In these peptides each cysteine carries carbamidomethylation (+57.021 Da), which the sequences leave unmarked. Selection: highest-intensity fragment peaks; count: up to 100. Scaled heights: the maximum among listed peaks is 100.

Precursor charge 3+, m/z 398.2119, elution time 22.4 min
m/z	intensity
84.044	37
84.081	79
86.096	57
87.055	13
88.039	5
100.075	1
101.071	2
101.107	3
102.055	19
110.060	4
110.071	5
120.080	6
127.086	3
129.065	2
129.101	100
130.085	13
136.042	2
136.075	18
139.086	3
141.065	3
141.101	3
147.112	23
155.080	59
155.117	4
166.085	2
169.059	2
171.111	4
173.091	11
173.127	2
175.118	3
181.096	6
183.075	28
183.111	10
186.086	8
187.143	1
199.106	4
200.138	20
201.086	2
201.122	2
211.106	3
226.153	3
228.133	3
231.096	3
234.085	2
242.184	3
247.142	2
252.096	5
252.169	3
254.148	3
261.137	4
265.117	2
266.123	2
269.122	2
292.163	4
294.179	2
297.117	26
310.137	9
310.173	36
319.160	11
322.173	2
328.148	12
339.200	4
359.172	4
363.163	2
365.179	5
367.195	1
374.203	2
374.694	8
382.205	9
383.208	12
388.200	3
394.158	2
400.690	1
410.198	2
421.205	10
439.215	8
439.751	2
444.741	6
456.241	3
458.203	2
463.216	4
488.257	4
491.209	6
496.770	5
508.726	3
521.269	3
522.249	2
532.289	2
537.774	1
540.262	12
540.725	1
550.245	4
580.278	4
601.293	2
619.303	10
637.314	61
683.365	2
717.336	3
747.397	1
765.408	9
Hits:
* EANIKPTEYK: 0.99
PTMs: none; Calculated monoisotopic mass: 1191.6136 Da; Explained intensity: 77%; Protein's organism: Sparus aurata; Measured neutral mass: 1191.614 Da; Stretches of unproven order: none
Ions assigned:
- immonium E-H2O, 84.044
- immonium K-NH3, 84.081
- immonium L/I, 86.096
- immonium N, 87.055
- immonium K, 101.107
- a1, 102.055
- y1-H2O, 129.101
- y1-NH3, 130.085
- immonium Y, 136.075
- y1, 147.112
- internal-PT-CO, 171.111
- a2, 173.091
- internal-PT-H2O, 181.096
- b2-H2O, 183.075
- internal-AN, 186.086
- internal-PT, 199.106
- internal-NI-CO, 200.138
- b2, 201.086
- y3-H2O++, 211.106
- internal-KP, 226.153
- internal-NI, 228.133
- internal-TE, 231.096
- internal-IK, 242.184
- y2-H2O, 292.163
- b3-H2O, 297.117
- internal-PTE-H2O, 310.137
- y2, 310.173
- y5++, 319.160
- internal-PTE, 328.148
- y6-H2O++, 374.203
- y6-NH3++, 374.694
- y6++, 383.208
- internal-TEY, 394.158
- b4-H2O, 410.198
- y3-H2O, 421.205
- y3, 439.215
- y7++, 439.751
- internal-KPTE, 456.241
- y8-NH3++, 488.257
- internal-PTEY, 491.209
- y8++, 496.770
- y4-H2O, 522.249
- y9++, 532.289
- y4, 540.262
- y5-H2O, 619.303
- y5, 637.314
- y6-H2O, 747.397
- y6, 765.408

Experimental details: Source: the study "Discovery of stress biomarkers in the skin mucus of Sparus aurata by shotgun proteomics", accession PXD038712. The sample was obtained from Sparus aurata. Proteolytic enzyme: trypsin. Source instrument: Q Exactive.